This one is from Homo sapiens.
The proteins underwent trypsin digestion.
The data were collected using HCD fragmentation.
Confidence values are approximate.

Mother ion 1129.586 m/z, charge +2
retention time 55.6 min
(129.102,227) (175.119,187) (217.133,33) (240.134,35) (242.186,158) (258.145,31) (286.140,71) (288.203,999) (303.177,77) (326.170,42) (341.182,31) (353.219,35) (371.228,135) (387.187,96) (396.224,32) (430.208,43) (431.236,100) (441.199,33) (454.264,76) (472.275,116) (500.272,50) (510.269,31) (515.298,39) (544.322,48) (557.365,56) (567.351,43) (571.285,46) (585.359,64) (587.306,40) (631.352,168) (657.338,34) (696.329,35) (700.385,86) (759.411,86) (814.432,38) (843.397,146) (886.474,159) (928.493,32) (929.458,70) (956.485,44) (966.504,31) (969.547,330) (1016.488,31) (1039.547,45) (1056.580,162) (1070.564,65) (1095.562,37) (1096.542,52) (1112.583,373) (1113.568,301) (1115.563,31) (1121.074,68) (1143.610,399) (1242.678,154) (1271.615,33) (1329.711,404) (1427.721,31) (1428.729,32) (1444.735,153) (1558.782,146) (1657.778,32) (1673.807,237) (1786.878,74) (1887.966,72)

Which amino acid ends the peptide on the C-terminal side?
Arginine (R)

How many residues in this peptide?
20 residues long.

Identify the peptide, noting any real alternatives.
LKETIDNN[Deamidated]SVSSPLQSLQQR - secure, 99%

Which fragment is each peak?
- 175.119: y1+
- 240.134: int. KE-H2O
- 242.186: b2+
- 258.145: int. KE
- 303.177: y2+
- 353.219: b3-H2O+
- 371.228: b3+
- 431.236: y3+
- 454.264: b4-H2O+
- 472.275: b4+
- 544.322: y4+
- 557.365: a5+
- 567.351: b5-H2O+
- 585.359: b5+
- 631.352: y5+
- 700.385: b6+
- 759.411: y6+
- 814.432: b7+
- 929.458: b8+
- 969.547: y8+
- 1016.488: b9+
- 1039.547: y9-NH3+
- 1056.580: y9+
- 1115.563: b10+
- 1121.074: prec-NH3++
- 1143.610: y10+
- 1242.678: y11+
- 1271.615: b12-H2O+
- 1329.711: y12+
- 1427.721: y13-NH3+
- 1428.729: y13-NH3+ iso1
- 1444.735: y13+
- 1558.782: y14+
- 1673.807: y15+
- 1786.878: y16+

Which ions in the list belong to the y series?
y1, y2, y3, y4, y5, y6, y8, y9, y10, y11, y12, y13, y14, y15 and y16.

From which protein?
Eukaryotic translation initiation factor 3 subunit E (EIF3E, P60228), residues 192 to 211.